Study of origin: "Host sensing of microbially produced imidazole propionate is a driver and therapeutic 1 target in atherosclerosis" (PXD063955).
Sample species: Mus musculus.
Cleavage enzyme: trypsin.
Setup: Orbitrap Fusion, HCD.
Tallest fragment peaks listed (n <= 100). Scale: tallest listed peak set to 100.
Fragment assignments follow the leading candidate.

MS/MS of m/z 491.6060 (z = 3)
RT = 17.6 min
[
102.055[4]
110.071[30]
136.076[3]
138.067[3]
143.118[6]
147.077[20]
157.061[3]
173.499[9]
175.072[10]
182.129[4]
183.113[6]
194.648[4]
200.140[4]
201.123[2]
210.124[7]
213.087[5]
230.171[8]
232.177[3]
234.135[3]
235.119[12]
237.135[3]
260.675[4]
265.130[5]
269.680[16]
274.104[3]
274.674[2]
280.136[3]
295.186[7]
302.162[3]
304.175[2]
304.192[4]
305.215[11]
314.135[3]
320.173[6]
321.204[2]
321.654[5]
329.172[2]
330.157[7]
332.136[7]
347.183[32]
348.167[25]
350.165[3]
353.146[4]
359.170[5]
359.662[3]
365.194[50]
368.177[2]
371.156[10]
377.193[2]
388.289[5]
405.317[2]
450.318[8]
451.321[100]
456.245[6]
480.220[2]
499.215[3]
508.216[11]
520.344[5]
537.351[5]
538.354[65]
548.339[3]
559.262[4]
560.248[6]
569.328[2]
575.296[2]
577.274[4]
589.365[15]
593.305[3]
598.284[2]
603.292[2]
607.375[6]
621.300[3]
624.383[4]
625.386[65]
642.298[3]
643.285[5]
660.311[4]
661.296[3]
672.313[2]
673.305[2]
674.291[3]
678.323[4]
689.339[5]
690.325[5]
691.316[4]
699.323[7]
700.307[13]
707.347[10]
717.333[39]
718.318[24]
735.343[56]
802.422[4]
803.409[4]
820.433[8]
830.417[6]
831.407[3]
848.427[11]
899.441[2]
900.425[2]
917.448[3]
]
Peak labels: y_1 +K[+304.2071] (451.321), y_2 +S (538.354), y_2^2 (269.680), y_3 +S (625.386), b_3 +QVH (365.194), b_5 +PD (577.274), b_6 +T (678.323), b_7 +G (735.343), b_7^2 (368.177), b_8 +I (848.427), y_2-H2O (520.344), y_2-H2O^2 (260.675), y_3-H2O (607.375), y_3-H2O^2 (304.192), b_2-H2O (210.124), b_3-H2O (347.183), b_3-NH3 (348.167), b_5-H2O (559.262), b_5-NH3 (560.248), b_5-H2O^2 (280.136), b_6-H2O (660.311), b_6-NH3 (661.296), b_7-H2O (717.333), b_7-NH3 (718.318), b_7-H2O^2 (359.170), b_7-NH3^2 (359.662), b_8-H2O (830.417), b_8-NH3 (831.407), b_9-H2O (917.448), a_2 (200.140), a_7 (707.347), a_8 (820.433), internal SS-CO (147.077), internal SS-H2O (157.061), internal SS (175.072), internal IS-H2O (183.113), internal IS (201.123), internal PD (213.087), internal HP (235.119), internal VH (237.135), internal DTG (274.104), internal PDT (314.135), internal PDTG (371.156), immonium H (110.071), tag ion (305.215)
Candidate: QVHPDTGISSK[+304.2071]
Match confidence: 0.99
Monoisotopic mass: 1471.7955 Da | Mass error: +0.4 ppm | Intensity explained: 74% | Measured neutral mass: 1471.796 Da | Order not shown by the fragments: Q1-H3, P4-D5